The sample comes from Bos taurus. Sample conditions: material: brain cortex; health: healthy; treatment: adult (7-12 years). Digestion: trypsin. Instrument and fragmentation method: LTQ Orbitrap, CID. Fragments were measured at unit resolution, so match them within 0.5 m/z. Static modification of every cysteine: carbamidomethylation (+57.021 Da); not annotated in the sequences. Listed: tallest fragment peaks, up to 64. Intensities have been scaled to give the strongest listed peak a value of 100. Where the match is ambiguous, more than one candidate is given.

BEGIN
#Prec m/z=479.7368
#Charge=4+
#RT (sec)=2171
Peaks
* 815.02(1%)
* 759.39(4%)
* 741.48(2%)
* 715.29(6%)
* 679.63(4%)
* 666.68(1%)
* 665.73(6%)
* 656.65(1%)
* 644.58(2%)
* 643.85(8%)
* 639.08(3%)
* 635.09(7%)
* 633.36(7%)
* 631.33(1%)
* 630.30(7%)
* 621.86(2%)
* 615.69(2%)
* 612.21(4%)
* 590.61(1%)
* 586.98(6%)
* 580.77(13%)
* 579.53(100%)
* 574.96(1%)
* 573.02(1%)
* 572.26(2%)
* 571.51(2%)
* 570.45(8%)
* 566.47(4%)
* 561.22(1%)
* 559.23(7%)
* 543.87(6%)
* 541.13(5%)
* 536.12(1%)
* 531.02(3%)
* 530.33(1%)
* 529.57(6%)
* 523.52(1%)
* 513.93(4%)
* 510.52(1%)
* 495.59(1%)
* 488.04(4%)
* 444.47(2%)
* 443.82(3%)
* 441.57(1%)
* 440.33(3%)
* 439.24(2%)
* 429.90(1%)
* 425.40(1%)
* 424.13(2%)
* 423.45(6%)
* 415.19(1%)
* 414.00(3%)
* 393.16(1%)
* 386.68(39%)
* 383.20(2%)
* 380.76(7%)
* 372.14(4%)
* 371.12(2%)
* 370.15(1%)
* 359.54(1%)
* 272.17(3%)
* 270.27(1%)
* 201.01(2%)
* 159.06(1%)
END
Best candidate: ASEAEAAEPAAPTKDDKSK (0.99)
Precursor error: +0.5 ppm
Explained intensity: 55%
From protein: Brain acid soluble protein 1 (BASP1, P80724)
Location: 125-143
Species: Bos taurus
Measured neutral mass: 1914.918 Da
Assigned peaks: y10^2+ 531.02, y11^2+ 579.53, y11^3+ 386.68, y12^2+ 643.85, y13^2+ 679.63, b6 559.23, b7 630.30, b8 759.39, y11-H2O^2+ 570.45, b7-H2O 612.21, b7 isotope 631.33